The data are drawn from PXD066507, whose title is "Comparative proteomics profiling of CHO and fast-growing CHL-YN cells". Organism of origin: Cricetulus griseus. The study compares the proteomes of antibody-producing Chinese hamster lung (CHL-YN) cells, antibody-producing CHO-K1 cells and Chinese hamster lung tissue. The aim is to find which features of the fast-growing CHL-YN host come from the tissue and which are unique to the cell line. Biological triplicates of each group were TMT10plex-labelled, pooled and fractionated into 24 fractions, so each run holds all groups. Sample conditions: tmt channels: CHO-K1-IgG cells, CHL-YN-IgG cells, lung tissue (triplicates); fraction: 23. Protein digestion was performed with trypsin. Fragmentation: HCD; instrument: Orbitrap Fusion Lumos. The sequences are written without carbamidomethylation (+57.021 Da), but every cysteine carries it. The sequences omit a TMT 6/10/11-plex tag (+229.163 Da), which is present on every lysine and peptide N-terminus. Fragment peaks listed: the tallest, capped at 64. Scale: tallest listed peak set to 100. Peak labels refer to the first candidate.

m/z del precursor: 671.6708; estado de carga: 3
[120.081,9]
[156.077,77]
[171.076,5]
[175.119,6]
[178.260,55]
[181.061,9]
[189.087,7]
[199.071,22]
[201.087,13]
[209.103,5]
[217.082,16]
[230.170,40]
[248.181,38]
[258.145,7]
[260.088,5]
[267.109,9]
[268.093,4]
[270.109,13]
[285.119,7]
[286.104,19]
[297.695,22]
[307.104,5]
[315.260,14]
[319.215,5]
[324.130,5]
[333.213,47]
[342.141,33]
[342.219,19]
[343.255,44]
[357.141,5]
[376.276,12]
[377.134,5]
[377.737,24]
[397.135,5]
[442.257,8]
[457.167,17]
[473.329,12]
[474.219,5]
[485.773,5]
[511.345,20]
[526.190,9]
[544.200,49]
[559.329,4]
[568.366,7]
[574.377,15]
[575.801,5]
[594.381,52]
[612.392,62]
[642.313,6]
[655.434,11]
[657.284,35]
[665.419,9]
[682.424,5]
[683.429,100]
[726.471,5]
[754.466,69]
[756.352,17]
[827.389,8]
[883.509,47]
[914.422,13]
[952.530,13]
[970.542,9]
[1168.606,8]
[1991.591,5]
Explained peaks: {"b5": 683.429, "y1": 156.077, "b6": 754.466, "b4": 612.392, "b4-H2O": 594.381, "y5": 544.200, "b7": 883.509, "b1": 343.255, "intact tag": 230.170, "y6": 657.284, "y3": 342.141, "int. ES-H2O": 199.071, "b3": 511.345, "y4": 457.167, "y7": 756.352, "int. ES": 217.082, "a1": 315.260, "int. AE": 201.087, "b8-H2O": 952.530, "y9": 914.422, "a5": 655.434, "b8": 970.542, "y5-H2O": 526.190, "y2-H2O": 267.109, "b5-H2O": 665.419, "y8": 827.389, "b10-H2O": 1168.606, "int. ES-CO": 189.087, "int. SAV": 258.145, "y2": 285.119, "a6": 726.471, "y3-H2O": 324.130, "int. SN(+0.98)G": 260.088}
Proposed peptide: LPATAAESESAVISN(+0.98)GEH - confident, 99%
PTMs: deamidation on N15
Calculated monoisotopic mass: 2011.9901 Da
From protein: Hydroxymethylglutaryl-CoA synthase, cytoplasmic (HMGCS1, P13704)
Residues: 503-520
Stretches of unproven order: P2-A3